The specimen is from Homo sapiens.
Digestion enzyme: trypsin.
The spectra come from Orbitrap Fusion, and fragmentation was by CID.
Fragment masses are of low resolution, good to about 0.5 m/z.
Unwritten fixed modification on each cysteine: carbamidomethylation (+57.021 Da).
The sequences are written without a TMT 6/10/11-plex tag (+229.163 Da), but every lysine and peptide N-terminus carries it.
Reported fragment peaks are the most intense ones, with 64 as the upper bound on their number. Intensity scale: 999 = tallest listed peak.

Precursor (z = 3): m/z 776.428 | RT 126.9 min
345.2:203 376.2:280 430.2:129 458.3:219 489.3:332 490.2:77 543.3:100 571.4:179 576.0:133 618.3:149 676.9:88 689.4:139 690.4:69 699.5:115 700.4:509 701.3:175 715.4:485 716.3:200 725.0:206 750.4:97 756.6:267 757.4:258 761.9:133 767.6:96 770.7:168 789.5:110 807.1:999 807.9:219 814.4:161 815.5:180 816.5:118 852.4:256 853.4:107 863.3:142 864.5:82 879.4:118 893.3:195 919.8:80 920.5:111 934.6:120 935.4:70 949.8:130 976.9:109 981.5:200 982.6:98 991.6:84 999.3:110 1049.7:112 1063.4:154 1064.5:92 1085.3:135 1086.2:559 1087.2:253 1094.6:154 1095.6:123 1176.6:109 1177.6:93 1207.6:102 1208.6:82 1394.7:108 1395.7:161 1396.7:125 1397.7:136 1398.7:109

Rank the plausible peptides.
TVIGDYLGERDEFNIK, probability 99%

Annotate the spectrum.
807.1 y11^2 | 715.4 b5 | 489.3 y2 | 376.2 y1 | 725.0 b11^2 | 716.3 b5+i | 893.3 y13^2 | 770.7 p-H2O^3 | 863.3 b13^2 | 949.8 y14^2 | 430.2 b2 | 879.4 y5 | 789.5 b12^2 | 999.3 y15^2 | 976.9 b15^2 | 543.3 b3 | 750.4 y4 | 991.6 b7 | 919.8 b14^2 | 490.2 y2+i

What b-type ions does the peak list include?
b2, b3, b5, b7, b11, b12, b13, b14 and b15.